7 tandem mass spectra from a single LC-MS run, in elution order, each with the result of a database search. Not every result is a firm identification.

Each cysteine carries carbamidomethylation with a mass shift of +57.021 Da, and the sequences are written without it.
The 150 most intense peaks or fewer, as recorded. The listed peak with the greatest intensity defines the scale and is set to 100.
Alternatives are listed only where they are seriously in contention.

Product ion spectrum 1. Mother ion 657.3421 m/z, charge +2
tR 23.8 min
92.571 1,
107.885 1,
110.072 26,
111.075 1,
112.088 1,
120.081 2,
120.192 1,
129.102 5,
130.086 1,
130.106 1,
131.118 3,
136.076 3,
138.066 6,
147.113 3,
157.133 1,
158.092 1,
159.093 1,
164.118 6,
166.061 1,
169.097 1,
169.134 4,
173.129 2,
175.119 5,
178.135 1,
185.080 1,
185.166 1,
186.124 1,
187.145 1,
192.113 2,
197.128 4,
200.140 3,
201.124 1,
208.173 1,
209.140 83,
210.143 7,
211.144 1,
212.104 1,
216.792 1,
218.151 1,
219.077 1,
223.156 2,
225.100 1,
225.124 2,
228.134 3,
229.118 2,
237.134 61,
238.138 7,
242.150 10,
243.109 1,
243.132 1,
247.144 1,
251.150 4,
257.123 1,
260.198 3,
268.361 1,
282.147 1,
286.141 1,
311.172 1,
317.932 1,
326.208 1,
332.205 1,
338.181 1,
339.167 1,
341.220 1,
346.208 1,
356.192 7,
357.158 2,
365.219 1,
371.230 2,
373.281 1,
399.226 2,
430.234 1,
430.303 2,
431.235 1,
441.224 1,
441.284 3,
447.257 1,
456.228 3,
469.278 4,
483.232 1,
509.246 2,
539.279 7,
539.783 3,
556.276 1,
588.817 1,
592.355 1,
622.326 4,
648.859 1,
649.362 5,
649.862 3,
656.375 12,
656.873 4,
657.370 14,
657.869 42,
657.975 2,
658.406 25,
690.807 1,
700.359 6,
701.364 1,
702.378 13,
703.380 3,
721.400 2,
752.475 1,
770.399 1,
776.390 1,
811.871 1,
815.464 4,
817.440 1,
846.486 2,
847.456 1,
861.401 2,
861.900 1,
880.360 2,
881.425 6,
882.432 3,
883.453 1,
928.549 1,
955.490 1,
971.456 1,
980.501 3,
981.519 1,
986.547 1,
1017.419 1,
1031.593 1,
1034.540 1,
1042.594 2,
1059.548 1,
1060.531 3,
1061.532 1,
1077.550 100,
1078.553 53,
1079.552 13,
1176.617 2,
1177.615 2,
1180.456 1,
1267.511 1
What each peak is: 175.119 is y1 +R | 338.181 is y2 +Y | 509.246 is y4 +GN | 622.326 is y5 +L | 721.400 is y6 +V | 881.425 is y7 +C | 980.501 is y8 +V | 1077.550 is y9 +P | 539.279 is y9 2+ | 1176.617 is y10 +V | 588.817 is y10 2+ | 237.134 is b2 +HV | 158.092 is y1-NH3 | 1060.531 is y9-NH3 | 209.140 is a2 | 169.134 is internal VP-CO | 197.128 is internal VP | 357.158 is internal PVC | 456.228 is internal VPVC | 110.072 is imm. H | 112.088 is imm. R-NH3 | 136.076 is imm. Y | 111.075 is imm. H M+1 | 210.143 is a2 M+1 | 211.144 is a2 M+2 | 238.138 is b2 M+1 | 539.783 is y9 2+ M+1 | 882.432 is y7 M+1 | 1061.532 is y9-NH3 M+1 | 1078.553 is y9 M+1 | 1079.552 is y9 M+2 | 1177.615 is y10 M+1
Candidate: HVPVCVLGNYR
P(correct): 0.99
Precursor error: -1.0 ppm
Backbone bonds with an ion: 9 of 10

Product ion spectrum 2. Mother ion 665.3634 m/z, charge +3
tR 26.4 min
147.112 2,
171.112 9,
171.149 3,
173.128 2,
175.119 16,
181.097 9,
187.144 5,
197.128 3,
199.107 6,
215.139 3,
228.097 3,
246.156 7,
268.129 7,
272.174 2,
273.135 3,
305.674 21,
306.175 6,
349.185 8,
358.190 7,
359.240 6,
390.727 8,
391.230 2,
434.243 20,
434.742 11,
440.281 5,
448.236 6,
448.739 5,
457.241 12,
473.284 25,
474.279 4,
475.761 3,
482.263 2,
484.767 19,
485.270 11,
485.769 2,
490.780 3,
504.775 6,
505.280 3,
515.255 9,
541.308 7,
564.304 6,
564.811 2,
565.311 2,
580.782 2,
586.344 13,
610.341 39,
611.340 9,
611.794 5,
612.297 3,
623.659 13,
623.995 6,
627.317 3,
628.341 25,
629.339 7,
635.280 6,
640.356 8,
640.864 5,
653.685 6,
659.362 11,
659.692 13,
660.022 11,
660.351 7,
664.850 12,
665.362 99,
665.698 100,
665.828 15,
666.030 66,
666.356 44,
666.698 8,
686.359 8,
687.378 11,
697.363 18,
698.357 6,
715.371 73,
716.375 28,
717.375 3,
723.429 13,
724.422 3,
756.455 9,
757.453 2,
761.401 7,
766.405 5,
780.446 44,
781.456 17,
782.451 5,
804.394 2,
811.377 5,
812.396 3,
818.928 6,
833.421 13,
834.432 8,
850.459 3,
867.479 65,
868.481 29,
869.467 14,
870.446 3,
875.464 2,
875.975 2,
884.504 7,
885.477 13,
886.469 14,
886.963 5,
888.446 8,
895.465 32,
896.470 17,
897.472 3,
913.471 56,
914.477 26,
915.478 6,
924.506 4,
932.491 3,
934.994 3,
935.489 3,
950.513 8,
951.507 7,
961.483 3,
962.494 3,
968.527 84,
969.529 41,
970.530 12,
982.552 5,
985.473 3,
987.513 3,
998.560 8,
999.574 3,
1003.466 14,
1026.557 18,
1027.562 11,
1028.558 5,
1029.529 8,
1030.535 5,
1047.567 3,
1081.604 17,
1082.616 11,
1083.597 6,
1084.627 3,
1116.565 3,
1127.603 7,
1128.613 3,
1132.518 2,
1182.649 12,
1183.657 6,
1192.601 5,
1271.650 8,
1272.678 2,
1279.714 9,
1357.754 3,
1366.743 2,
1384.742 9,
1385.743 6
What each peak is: 175.119 is y1 +R | 246.156 is y2 +A | 359.240 is y3 +I | 473.284 is y4 +N | 610.341 is y5 +H | 305.674 is y5 2+ | 723.429 is y6 +L | 780.446 is y7 +G | 390.727 is y7 2+ | 867.479 is y8 +S | 434.243 is y8 2+ | 968.527 is y9 +T | 484.767 is y9 2+ | 1081.604 is y10 +I | 541.308 is y10 2+ | 1182.649 is y11 +T | 1279.714 is y12 +P | 640.356 is y12 2+ | 1366.743 is y13 +S | 515.255 is b4 | 628.341 is b5 +L | 715.371 is b6 +S | 358.190 is b6 2+ | 913.471 is b8 +PT | 457.241 is b8 2+ | 1026.557 is b9 +I | 1127.603 is b10 +T | 564.304 is b10 2+ | 1271.650 is b12 +SG | 1384.742 is b13 +L | 761.401 is b14 2+ +H | 850.459 is y8-NH3 | 950.513 is y9-H2O | 475.761 is y9-H2O 2+ | 697.363 is b6-H2O | 349.185 is b6-H2O 2+ | 895.465 is b8-H2O | 448.236 is b8-H2O 2+ | 504.775 is b9-H2O 2+ | 687.378 is a6 | 885.477 is a8 | 998.560 is a9 | 659.362 is prec-H2O 3+ | 665.362 is prec 3+ | 171.112 is internal GL | 181.097 is internal PT-H2O | 187.144 is internal TL-CO | 197.128 is internal TL-H2O | 199.107 is internal PT | 215.139 is internal TL | 306.175 is y5 2+ M+1 | 391.230 is y7 2+ M+1 | 434.742 is y8 2+ M+1 | 448.739 is b8-H2O 2+ M+1 | 485.270 is y9 2+ M+1 | 485.769 is y9 2+ M+2 | 505.280 is b9-H2O 2+ M+1 | 564.811 is b10 2+ M+1 | 565.311 is b10 2+ M+2 | 611.340 is y5 M+1 | 629.339 is b5 M+1 | 659.692 is prec-H2O 3+ M+1 | 660.022 is prec-H2O 3+ M+2 | 660.351 is prec-H2O 3+ M+3 | 665.698 is prec 3+ M+1 | 666.030 is prec 3+ M+2 | 716.375 is b6 M+1 | 717.375 is b6 M+2 | 781.456 is y7 M+1 | 868.481 is y8 M+1 | 896.470 is b8-H2O M+1 | 897.472 is b8-H2O M+2 | 914.477 is b8 M+1 | 915.478 is b8 M+2 | 969.529 is y9 M+1 | 970.530 is y9 M+2 | 1027.562 is b9 M+1 | 1028.558 is b9 M+2 | 1082.616 is y10 M+1 | 1128.613 is b10 M+1 | 1183.657 is y11 M+1 | 1385.743 is b13 M+1
Candidate: REQTLSPTITSGLHNIAR
P(correct): 0.99
Precursor error: -1.1 ppm
Backbone bonds with an ion: 14 of 17

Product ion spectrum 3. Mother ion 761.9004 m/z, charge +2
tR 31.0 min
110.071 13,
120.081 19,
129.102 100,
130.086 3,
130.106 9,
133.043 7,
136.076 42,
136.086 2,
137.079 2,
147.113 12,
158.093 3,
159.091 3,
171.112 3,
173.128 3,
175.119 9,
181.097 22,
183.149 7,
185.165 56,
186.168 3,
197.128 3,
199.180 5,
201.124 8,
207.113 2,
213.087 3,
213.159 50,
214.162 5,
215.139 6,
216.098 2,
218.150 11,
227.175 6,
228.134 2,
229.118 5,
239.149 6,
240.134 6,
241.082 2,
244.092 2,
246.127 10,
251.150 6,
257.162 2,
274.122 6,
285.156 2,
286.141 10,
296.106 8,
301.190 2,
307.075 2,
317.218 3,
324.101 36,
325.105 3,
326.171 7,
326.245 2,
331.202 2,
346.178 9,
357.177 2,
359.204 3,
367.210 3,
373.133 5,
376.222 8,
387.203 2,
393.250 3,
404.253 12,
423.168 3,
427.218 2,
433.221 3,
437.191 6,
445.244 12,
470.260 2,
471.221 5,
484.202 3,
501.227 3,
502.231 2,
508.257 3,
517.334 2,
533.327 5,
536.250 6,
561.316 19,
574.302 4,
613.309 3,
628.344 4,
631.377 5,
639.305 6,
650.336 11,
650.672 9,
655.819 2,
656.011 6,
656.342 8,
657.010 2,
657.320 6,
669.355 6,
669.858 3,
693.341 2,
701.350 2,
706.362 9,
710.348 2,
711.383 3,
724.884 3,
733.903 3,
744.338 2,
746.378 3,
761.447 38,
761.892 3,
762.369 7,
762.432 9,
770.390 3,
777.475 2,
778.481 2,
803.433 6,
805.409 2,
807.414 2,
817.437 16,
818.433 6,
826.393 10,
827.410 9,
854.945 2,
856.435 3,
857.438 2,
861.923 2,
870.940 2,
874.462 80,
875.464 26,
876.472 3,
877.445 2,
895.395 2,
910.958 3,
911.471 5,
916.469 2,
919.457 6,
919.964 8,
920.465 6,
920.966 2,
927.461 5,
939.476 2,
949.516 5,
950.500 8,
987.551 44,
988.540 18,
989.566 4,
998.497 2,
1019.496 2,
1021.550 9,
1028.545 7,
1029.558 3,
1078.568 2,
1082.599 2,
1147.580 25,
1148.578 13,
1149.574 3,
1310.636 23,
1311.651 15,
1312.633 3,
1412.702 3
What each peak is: 147.113 is y1 +K | 218.150 is y2 +A | 317.218 is y3 +V | 404.253 is y4 +S | 517.334 is y5 +L | 631.377 is y6 +N | 817.437 is y8 +GE | 874.462 is y9 +G | 987.551 is y10 +I | 1147.580 is y11 +C | 574.302 is y11 2+ | 1310.636 is y12 +Y | 655.819 is y12 2+ | 213.159 is b2 +IV | 376.222 is b3 +Y | 536.250 is b4 +C | 706.362 is b6 +IG | 129.102 is y1-H2O | 130.086 is y1-NH3 | 201.124 is y2-NH3 | 185.165 is a2 | 508.257 is a4 | 171.112 is internal IG | 216.098 is internal EN-CO | 228.134 is internal NL | 244.092 is internal EN | 246.127 is internal CI-CO | 274.122 is internal CI | 296.106 is internal YC-CO | 324.101 is internal YC | 357.177 is internal ENL | 423.168 is internal VYC | 133.043 is imm. C(cam) | 136.076 is imm. Y | 130.106 is y1-H2O M+1 | 137.079 is imm. Y M+1 | 186.168 is a2 M+1 | 214.162 is b2 M+1 | 325.105 is internal YC M+1 | 875.464 is y9 M+1 | 876.472 is y9 M+2 | 1148.578 is y11 M+1 | 1149.574 is y11 M+2
Candidate: IVYCIGGENLSVAK
P(correct): 0.99
Precursor error: +0.1 ppm
Backbone bonds with an ion: 11 of 13

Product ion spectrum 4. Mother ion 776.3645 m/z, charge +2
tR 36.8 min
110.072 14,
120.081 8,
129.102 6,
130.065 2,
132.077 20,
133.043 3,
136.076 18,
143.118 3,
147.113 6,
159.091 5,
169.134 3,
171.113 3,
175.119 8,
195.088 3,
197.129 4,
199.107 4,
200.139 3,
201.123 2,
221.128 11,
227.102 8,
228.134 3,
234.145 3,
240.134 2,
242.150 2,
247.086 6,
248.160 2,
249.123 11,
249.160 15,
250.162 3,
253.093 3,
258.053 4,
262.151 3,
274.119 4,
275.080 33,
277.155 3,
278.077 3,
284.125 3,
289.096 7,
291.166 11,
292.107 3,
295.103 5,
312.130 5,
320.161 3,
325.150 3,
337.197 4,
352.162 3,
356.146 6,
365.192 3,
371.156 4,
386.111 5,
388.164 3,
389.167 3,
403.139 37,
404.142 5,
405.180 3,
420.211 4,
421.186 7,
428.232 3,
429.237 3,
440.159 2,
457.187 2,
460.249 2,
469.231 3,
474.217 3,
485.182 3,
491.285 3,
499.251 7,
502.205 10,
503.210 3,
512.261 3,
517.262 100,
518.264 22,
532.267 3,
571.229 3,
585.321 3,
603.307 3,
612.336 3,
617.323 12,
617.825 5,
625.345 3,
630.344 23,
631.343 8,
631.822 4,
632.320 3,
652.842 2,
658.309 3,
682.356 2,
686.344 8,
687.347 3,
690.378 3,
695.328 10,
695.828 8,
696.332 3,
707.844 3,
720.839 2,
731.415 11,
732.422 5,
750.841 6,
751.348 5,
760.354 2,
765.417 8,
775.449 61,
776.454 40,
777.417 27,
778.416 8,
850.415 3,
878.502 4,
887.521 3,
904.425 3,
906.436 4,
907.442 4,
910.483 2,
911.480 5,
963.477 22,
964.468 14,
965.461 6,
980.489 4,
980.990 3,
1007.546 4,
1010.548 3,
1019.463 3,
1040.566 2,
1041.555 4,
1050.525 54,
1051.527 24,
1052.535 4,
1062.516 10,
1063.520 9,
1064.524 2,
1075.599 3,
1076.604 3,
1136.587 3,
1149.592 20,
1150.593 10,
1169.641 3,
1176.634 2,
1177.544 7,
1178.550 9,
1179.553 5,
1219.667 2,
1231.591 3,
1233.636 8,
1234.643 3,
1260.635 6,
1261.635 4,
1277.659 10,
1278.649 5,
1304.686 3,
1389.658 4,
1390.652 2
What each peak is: 147.113 is y1 +K | 234.145 is y2 +S | 291.166 is y3 +G | 420.211 is y4 +E | 517.262 is y5 +P | 630.344 is y6 +L | 1050.525 is y9 +SWF | 1149.592 is y10 +V | 1277.659 is y11 +Q | 275.080 is b2 +NC | 403.139 is b3 +Q | 502.205 is b4 +V | 129.102 is y1-H2O | 499.251 is y5-H2O | 612.336 is y6-H2O | 1260.635 is y11-NH3 | 258.053 is b2-NH3 | 386.111 is b3-NH3 | 485.182 is b4-NH3 | 571.229 is b5-H2O | 247.086 is a2 | 199.107 is internal PE-CO | 200.139 is internal QV-CO | 227.102 is internal PE | 228.134 is internal QV | 274.119 is internal SW | 284.125 is internal PEG | 289.096 is internal CQ | 371.156 is internal PEGS | 388.164 is internal CQV | 421.186 is internal SWF | 120.081 is imm. F | 133.043 is imm. C(cam) | 159.091 is imm. W | 404.142 is b3 M+1 | 503.210 is b4 M+1 | 518.264 is y5 M+1 | 631.343 is y6 M+1 | 1051.527 is y9 M+1 | 1052.535 is y9 M+2 | 1150.593 is y10 M+1 | 1261.635 is y11-NH3 M+1
Candidate: NCQVSWFLPEGSK
P(correct): 0.99
Precursor error: -2.8 ppm
Backbone bonds with an ion: 9 of 12

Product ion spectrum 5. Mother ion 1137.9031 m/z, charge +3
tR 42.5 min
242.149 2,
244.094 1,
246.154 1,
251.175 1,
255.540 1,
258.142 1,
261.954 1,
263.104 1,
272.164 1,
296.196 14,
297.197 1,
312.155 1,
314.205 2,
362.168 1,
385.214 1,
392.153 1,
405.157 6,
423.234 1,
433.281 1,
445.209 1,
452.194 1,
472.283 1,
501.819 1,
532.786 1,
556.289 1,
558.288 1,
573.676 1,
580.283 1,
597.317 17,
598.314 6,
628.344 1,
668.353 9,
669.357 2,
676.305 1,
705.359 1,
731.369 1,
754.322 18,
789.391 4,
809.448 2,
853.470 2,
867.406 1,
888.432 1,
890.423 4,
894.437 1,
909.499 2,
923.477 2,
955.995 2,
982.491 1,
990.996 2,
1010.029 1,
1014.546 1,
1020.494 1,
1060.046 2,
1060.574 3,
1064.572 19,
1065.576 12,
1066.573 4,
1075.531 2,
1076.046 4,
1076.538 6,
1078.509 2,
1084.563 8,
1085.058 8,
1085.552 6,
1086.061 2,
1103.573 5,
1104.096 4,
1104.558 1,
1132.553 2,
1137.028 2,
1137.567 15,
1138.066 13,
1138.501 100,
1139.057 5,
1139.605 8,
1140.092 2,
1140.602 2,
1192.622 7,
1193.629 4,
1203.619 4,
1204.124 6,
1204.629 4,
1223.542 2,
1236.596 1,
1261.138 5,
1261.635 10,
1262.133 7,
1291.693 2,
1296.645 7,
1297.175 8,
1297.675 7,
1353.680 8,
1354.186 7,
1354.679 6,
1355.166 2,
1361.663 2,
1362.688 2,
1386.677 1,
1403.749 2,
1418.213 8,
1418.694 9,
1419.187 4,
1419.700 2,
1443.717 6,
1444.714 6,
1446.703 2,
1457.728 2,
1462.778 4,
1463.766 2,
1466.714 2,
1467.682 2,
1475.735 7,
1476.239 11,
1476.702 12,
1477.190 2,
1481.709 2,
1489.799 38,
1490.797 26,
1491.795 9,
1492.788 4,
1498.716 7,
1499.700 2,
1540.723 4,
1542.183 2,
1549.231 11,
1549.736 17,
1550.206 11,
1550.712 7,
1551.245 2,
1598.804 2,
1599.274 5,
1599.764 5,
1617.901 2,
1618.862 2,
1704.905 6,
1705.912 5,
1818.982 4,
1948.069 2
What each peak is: 597.317 is y5 | 668.353 is y6 +A | 1064.572 is y9 +PWI | 532.786 is y9 2+ | 1192.622 is y10 +Q | 1291.693 is y11 +V | 1489.799 is y13 +PT | 1617.901 is y14 +K | 809.448 is y14 2+ | 1704.905 is y15 +S | 909.499 is y16 2+ +L | 1103.573 is y20 2+ | 1203.619 is y22 2+ +EA | 1261.138 is y23 2+ +D | 1296.645 is y24 2+ +A | 1353.680 is y25 2+ +N | 1418.213 is y26 2+ +E | 1475.735 is y27 2+ +D | 1549.231 is y28 2+ +F | 1598.804 is y29 2+ +V | 314.205 is b3 +ITV | 705.359 is b6 +FDE | 890.423 is b8 +NA | 580.283 is y5-NH3 | 1466.714 is y27-H2O 2+ | 1540.723 is y28-NH3 2+ | 296.196 is b3-H2O | 558.288 is b5-H2O | 1137.567 is prec 3+ | 244.094 is internal EN | 263.104 is internal FD | 362.168 is internal VFD | 297.197 is b3-H2O M+1 | 669.357 is y6 M+1 | 1065.576 is y9 M+1 | 1066.573 is y9 M+2 | 1193.629 is y10 M+1 | 1204.124 is y22 2+ M+1 | 1204.629 is y22 2+ M+2 | 1261.635 is y23 2+ M+1 | 1262.133 is y23 2+ M+2 | 1354.186 is y25 2+ M+1 | 1354.679 is y25 2+ M+2 | 1476.239 is y27 2+ M+1 | 1490.797 is y13 M+1 | 1491.795 is y13 M+2 | 1492.788 is y13 M+3 | 1549.736 is y28 2+ M+1 | 1705.912 is y15 M+1
Candidate: ITVFDENADEASTAELSKPTVQPWIAPPMPR via the M+1 peak
P(correct): 0.90
Backbone bonds with an ion: 18 of 30

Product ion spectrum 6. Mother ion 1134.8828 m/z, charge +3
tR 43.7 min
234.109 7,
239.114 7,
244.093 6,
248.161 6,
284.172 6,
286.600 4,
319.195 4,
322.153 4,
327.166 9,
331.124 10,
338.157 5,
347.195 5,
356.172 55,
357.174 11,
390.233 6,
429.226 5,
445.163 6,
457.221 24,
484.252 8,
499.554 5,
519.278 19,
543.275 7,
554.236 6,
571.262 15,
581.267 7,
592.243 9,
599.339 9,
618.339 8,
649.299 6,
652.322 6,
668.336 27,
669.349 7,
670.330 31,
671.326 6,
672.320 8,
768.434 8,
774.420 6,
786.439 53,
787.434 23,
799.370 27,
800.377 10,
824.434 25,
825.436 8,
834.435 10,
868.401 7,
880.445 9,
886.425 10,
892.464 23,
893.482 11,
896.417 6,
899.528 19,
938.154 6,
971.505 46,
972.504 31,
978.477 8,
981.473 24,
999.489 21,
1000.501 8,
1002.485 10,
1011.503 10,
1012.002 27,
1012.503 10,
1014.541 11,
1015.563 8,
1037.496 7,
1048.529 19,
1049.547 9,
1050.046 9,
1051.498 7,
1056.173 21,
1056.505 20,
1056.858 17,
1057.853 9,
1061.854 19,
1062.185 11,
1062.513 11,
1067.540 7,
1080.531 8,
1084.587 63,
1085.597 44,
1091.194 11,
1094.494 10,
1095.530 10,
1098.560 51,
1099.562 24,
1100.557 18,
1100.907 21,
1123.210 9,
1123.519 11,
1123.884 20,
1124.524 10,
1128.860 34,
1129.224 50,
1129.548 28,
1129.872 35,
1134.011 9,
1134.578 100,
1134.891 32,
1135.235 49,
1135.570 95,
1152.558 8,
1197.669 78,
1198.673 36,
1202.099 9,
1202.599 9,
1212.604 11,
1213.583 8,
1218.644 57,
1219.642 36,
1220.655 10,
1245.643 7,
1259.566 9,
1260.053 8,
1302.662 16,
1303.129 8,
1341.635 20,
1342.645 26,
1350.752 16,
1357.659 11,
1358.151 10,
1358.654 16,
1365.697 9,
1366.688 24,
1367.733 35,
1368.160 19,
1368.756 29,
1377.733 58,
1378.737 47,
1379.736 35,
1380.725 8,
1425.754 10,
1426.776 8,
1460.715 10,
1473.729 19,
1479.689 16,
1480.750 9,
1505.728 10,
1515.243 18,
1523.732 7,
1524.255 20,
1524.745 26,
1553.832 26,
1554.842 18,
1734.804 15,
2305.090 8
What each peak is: 234.109 is y2 +TN | 347.195 is y3 +L | 484.252 is y4 +H | 668.336 is y6 +PS | 824.434 is y7 +R | 971.505 is y8 +F | 1084.587 is y9 +L | 1197.669 is y10 +I | 599.339 is y10 2+ | 1553.832 is y14 | 834.435 is y15 2+ +N | 1095.530 is y19 2+ | 1152.558 is y20 2+ +N | 1202.099 is y21 2+ +V | 1366.688 is y24 2+ +ESL | 1523.732 is y27 2+ +TNV | 1061.854 is y28 3+ +H | 356.172 is b3 +FAH | 457.221 is b4 +T | 571.262 is b5 +N | 670.330 is b6 +V | 799.370 is b7 +E | 999.489 is b9 +SL | 1098.560 is b10 +V | 1212.604 is b11 +N | 1341.635 is b12 +E | 1350.752 is y12-NH3 | 768.434 is y14-H2O 2+ | 1357.659 is y24-H2O 2+ | 1515.243 is y27-NH3 2+ | 338.157 is b3-H2O | 554.236 is b5-NH3 | 652.322 is b6-H2O | 868.401 is b8-H2O | 981.473 is b9-H2O | 1080.531 is b10-H2O | 1094.494 is b20-NH3 2+ | 429.226 is a4 | 1128.860 is prec-NH3 3+ | 239.114 is internal HT | 244.093 is internal NE | 322.153 is internal PSH | 357.174 is internal GEGI | 800.377 is b7 M+1 | 825.436 is y7 M+1 | 972.504 is y8 M+1 | 1000.501 is b9 M+1 | 1062.185 is y28 3+ M+1 | 1062.513 is y28 3+ M+2 | 1085.597 is y9 M+1 | 1099.562 is b10 M+1 | 1100.557 is b10 M+2 | 1198.673 is y10 M+1 | 1202.599 is y21 2+ M+1 | 1342.645 is b12 M+1 | 1358.151 is y24-H2O 2+ M+1 | 1358.654 is y24-H2O 2+ M+2 | 1554.842 is y14 M+1
Candidate: FAHTNVESLVNEYDDNGEGIILFRPSHLTN via the M+1 peak
P(correct): 0.70
Lower-ranked matches: FAHTNVESLVNEYDDN[Deamidated]GEGIILFRPSHLTN, probability 0.15
A deamidated peptide is hard to tell from a heavier isotope of the unmodified one.

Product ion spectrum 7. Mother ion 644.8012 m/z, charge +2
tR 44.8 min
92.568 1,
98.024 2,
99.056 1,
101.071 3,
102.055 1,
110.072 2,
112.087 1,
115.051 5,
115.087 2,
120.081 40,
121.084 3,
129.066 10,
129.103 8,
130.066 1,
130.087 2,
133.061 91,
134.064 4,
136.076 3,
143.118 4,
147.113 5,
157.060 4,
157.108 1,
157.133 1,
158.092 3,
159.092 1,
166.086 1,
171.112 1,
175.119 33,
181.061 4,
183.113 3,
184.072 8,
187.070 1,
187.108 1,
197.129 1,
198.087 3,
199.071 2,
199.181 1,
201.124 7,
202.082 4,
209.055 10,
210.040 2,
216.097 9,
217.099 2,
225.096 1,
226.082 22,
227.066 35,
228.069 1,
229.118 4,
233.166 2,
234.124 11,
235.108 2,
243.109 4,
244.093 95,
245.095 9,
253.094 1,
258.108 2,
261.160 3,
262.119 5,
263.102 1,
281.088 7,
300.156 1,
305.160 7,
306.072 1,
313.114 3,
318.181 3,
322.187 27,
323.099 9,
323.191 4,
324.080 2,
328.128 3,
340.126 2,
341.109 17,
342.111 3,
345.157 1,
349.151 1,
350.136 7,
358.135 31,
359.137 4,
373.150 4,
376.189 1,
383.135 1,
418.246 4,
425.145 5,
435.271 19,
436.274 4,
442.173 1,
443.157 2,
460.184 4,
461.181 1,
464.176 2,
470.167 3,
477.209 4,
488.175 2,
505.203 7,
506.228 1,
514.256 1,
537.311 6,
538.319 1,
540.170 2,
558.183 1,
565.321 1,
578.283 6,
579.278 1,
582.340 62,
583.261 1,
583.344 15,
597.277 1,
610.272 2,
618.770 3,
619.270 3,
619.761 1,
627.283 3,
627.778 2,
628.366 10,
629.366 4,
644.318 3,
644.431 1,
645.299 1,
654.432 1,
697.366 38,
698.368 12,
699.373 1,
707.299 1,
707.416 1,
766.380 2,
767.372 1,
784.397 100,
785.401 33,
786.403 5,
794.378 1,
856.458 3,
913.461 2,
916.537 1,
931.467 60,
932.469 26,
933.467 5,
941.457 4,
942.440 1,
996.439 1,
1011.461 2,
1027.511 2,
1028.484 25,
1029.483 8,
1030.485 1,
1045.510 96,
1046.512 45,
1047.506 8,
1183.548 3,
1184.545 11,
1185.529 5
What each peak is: 175.119 is y1 +R | 322.187 is y2 +F | 435.271 is y3 +L | 582.340 is y4 +F | 697.366 is y5 +D | 784.397 is y6 +S | 931.467 is y7 +F | 1045.510 is y8 +N | 244.093 is b2 +DQ | 358.135 is b3 +N | 505.203 is b4 +F | 157.108 is y1-H2O | 158.092 is y1-NH3 | 305.160 is y2-NH3 | 418.246 is y3-NH3 | 766.380 is y6-H2O | 767.372 is y6-NH3 | 913.461 is y7-H2O | 1028.484 is y8-NH3 | 514.256 is y8-H2O 2+ | 578.283 is y9-H2O 2+ | 226.082 is b2-H2O | 227.066 is b2-NH3 | 340.126 is b3-H2O | 341.109 is b3-NH3 | 488.175 is b4-NH3 | 216.097 is a2 | 477.209 is a4 | 233.166 is internal FL-CO | 234.124 is internal NF-CO | 235.108 is internal FS | 243.109 is internal QN | 261.160 is internal FL | 262.119 is internal NF | 263.102 is internal DF | 349.151 is internal NFS | 350.136 is internal FSD | 376.189 is internal DFL | 464.176 is internal NFSD | 101.071 is imm. Q | 112.087 is imm. R-NH3 | 120.081 is imm. F | 121.084 is imm. F M+1 | 217.099 is a2 M+1 | 228.069 is b2-NH3 M+1 | 245.095 is b2 M+1 | 323.191 is y2 M+1 | 342.111 is b3-NH3 M+1 | 359.137 is b3 M+1 | 436.274 is y3 M+1 | 583.344 is y4 M+1 | 698.368 is y5 M+1 | 699.373 is y5 M+2 | 785.401 is y6 M+1 | 786.403 is y6 M+2 | 932.469 is y7 M+1 | 933.467 is y7 M+2 | 1029.483 is y8-NH3 M+1 | 1030.485 is y8-NH3 M+2 | 1046.512 is y8 M+1 | 1047.506 is y8 M+2
Candidate: DQNFSDFLFR
P(correct): 0.99
Precursor error: -0.4 ppm
Backbone bonds with an ion: 8 of 9

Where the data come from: This one is from Homo sapiens. Recorded for this sample: run type: fraction series; strain: Hep3B; material: cells; health: hepatocellular carcinoma; method: Q Exactive, data-dependent LC-MS/MS; fraction: fraction 10. The method of fragmentation was HCD.